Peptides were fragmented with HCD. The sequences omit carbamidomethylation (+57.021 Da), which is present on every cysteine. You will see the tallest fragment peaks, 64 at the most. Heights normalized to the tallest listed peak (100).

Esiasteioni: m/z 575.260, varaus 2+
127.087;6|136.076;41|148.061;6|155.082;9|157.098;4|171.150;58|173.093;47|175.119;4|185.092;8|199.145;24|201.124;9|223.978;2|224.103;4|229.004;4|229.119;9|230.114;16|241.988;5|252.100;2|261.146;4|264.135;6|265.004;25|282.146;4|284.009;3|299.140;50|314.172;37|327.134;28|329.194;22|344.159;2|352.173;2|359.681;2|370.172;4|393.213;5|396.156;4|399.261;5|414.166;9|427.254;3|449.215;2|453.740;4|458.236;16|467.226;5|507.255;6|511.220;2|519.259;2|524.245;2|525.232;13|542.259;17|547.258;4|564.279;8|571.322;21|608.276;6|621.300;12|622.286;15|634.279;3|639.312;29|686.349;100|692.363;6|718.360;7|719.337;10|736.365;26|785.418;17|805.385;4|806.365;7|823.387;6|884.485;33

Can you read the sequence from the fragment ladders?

Precursor (2+) at m/z 575.260: neutral mass 1148.505 Da.

y ladder from the C-terminus, baseline water + proton = 19.018:
y2 173.093: +154.075 = a gap consistent with G + P
y3 230.114: +57.021 = G
y4 344.159: +114.045 = N
y6 542.259: +198.100 = a gap consistent with P + T
y7 639.312: +97.053 = P
y8 736.365: +97.053 = P
y9 823.387: +87.022 = S
MH+ minus the last y ion: 326.13 = possibly Y + Y

b ions: N-terminus first, starting mass one proton (1.007):
b2 327.134: +326.127 = possibly Y + Y
b3 414.166: +87.032 = S
b4 511.220: +97.054 = P
b5 608.276: +97.056 = P
b7 806.365: +198.089 = a gap consistent with P + T

Reading, N- to C-terminus: [326.127]SPP[198.089]NG[154.075] (unresolved stretches are given as masses).

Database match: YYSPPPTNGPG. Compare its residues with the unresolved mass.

326.127: YY, 326.127 by calculation
198.089: PT, 198.100 by calculation
154.075: PG, 154.074 by calculation
Its calculated mass is 1148.514 Da, and the precursor gives 1148.505.

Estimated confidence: 90%
Interpreted peaks: Imm-Y 136.076, y2-H2O 155.082, int SP-CO 157.098, y2 173.093, int SP 185.092, y3 230.114, int SPP-H2O 264.135, int SPP 282.146, a2 299.140, b2 327.134, y4 344.159, int PTNG 370.172, int PPPT 393.213, b3-H2O 396.156, b3 414.166, int PPTNG 467.226, int PPPTN 507.255, b4 511.220, y6-H2O 524.245, y6-NH3 525.232, y6 542.259, int PPPTNG 564.279, b5 608.276, y7-H2O 621.300, y7-NH3 622.286, y7 639.312, y8-H2O 718.360, y8-NH3 719.337, y8 736.365, y9-H2O 805.385, b7 806.365, y9 823.387